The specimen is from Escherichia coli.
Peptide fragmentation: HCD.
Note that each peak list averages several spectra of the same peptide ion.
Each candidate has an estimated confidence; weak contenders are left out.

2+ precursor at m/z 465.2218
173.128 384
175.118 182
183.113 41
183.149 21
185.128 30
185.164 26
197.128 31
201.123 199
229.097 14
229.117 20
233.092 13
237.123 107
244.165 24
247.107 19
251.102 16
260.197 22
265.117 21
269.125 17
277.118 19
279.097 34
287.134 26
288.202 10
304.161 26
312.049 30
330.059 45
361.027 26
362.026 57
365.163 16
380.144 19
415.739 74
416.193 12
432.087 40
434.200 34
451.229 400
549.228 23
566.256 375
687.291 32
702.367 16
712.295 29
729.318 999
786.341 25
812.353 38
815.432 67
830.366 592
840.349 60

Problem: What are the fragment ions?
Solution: 729.318 = y5, 830.366 = y6, 451.229 = y3, 173.128 = a2, 566.256 = y4, 201.123 = b2, 175.118 = y1, 237.123 = internal TY-CO, 183.113 = b2-H2O, 812.353 = y6-H2O, 434.200 = y3-NH3, 279.097 = internal YD, 712.295 = y5-NH3, 287.134 = y2-NH3, 304.161 = y2, 549.228 = y4-NH3, 265.117 = internal TY, 277.118 = internal FE, 380.144 = internal TYD, 247.107 = internal TY-H2O, 251.102 = internal YD-CO, 365.163 = y5++

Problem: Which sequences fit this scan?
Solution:
1. VTYDFER: 99%

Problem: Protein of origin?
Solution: Isocitrate dehydrogenase [NADP] (icd, P08200), residues 389 to 395.